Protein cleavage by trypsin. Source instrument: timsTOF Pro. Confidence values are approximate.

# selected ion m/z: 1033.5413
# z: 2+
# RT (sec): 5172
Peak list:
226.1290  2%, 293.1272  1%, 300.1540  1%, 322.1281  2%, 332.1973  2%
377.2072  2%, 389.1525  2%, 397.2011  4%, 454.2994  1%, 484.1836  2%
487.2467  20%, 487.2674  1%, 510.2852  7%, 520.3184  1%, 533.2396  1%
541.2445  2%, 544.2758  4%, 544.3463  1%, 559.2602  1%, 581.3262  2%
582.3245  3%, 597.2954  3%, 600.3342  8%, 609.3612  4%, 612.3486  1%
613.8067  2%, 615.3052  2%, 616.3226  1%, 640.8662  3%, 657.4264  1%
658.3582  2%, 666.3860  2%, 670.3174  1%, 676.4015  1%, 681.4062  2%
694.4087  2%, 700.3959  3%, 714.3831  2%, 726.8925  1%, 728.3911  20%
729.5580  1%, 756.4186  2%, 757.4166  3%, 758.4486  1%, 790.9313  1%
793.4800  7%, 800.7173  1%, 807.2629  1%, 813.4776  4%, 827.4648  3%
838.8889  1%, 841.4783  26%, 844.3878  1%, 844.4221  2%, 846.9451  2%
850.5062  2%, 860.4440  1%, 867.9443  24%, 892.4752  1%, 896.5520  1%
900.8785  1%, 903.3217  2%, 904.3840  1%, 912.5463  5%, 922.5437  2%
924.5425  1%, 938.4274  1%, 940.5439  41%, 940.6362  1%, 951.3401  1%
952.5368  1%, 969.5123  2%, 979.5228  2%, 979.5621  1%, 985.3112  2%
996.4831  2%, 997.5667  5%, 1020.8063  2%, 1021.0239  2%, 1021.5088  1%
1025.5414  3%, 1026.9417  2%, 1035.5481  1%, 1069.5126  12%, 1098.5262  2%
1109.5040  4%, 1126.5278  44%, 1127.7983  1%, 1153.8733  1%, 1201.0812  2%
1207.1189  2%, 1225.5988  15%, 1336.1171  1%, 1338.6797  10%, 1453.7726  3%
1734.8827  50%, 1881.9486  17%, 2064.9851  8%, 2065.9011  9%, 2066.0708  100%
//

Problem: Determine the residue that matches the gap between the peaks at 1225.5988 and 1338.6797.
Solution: With a residue mass of 113.0841, leucine or isoleucine (L/I) matches the gap of 113.0809.

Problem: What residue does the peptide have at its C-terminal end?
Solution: Lysine, symbol K.

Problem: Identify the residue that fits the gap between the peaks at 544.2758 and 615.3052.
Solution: Gap: 71.0294 | Match: alanine (A) | Residue mass: 71.0371

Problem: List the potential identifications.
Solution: ALFPDALLVGPEENLPENK
Confidence: 0.99

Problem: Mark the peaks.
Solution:
  487.25 y4
  600.33 y5
  714.38 y6
  1069.51 y9
  1126.53 y10
  1225.60 y11
  1338.68 y12
  1734.88 y16
  867.94 y16++
  1881.95 y17
  332.20 b3
  544.28 b5
  615.31 b6
  728.39 b7
  841.48 b8
  940.54 b9
  997.57 b10
  582.32 y5-H2O
  1109.50 y10-NH3
  597.30 b6-H2O
  922.54 b9-H2O
  979.56 b10-H2O
  700.40 a7
  813.48 a8
  912.55 a9
  2066.07 prec
  300.15 int DAL
  609.36 int PDALLV

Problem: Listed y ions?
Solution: y4, y5, y6, y9, y10, y11, y12, y16 and y17.

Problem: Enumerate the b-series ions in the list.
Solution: b3, b5, b6, b7, b8, b9 and b10.